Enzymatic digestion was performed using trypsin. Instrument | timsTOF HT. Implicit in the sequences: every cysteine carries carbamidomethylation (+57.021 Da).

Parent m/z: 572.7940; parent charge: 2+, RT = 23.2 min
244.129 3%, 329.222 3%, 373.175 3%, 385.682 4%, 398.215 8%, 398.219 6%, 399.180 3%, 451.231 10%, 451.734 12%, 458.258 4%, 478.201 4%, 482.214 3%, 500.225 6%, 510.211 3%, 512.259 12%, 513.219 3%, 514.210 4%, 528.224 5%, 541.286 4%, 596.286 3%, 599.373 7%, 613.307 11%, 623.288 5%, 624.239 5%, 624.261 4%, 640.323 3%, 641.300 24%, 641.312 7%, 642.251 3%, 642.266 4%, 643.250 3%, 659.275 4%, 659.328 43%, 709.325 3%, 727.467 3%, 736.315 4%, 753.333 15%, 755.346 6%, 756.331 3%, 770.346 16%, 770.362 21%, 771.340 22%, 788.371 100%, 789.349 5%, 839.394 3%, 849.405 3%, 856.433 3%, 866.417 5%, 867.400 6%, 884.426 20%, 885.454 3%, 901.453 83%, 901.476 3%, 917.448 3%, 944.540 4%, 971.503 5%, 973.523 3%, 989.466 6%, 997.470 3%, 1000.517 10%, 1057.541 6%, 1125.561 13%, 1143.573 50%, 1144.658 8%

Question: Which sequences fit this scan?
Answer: SGVIEFNHNK (confident)

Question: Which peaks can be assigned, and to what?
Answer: [(398.215, "y3"), (512.259, "y4"), (659.328, "y5"), (788.371, "y6"), (901.453, "y7"), (451.231, "y7 2+"), (1000.517, "y8"), (1057.541, "y9"), (244.129, "b3"), (884.426, "b8"), (770.362, "y6-H2O"), (771.340, "y6-NH3"), (385.682, "y6-H2O 2+"), (866.417, "b8-H2O"), (867.400, "b8-NH3"), (856.433, "a8"), (399.180, "int FNH"), (513.219, "int FNHN"), (528.224, "int EFNH")]

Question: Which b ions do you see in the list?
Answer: b3 and b8.

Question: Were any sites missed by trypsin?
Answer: Missed sites: 0.

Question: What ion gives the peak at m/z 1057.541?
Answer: The signal at m/z 1057.541 is annotated y9: the last 9 residues (GVIEFNHNK), charge 1+.

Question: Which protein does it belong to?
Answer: F0F1 ATP synthase subunit epsilon (D1631_11355, A0A3M7THW5), residues 78 to 87; it is shared, with other genes numbering 1.